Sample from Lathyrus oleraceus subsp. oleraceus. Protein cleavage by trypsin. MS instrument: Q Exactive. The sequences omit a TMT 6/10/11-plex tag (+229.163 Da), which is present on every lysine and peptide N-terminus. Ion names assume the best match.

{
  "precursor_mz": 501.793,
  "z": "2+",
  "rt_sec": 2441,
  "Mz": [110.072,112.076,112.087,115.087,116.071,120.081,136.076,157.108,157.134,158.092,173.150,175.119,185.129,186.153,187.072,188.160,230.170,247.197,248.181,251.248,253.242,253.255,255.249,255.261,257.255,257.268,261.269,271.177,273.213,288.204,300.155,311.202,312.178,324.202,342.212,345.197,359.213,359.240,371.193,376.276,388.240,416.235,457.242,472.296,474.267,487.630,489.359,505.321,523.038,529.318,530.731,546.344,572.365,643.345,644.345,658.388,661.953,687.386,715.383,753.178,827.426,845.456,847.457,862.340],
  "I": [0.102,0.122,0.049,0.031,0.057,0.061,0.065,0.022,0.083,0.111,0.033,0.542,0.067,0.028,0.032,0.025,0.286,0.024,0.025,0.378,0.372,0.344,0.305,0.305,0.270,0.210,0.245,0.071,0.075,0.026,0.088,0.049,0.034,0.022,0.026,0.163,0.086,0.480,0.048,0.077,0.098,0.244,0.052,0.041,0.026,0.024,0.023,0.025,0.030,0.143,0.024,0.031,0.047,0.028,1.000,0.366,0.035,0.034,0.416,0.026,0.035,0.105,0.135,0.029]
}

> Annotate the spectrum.
175.12 → y1
288.20 → y2
359.24 → y3
474.27 → y4
658.39 → y6
345.20 → b1
416.24 → b2
529.32 → b3
644.35 → b4
715.38 → b5
157.11 → y1-H2O
158.09 → y1-NH3
271.18 → y2-NH3
342.21 → y3-NH3
457.24 → y4-NH3
388.24 → a2
687.39 → a5
157.13 → int AL-CO
185.13 → int AL
187.07 → int DA
300.16 → int ALD
371.19 → int ALDA
112.09 → imm R-NH3
230.17 → intact tag

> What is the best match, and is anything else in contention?
DALDAIR
Estimated confidence: very strong, 99%

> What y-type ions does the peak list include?
y1, y2, y3, y4 and y6.

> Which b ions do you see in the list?
b1, b2, b3, b4 and b5.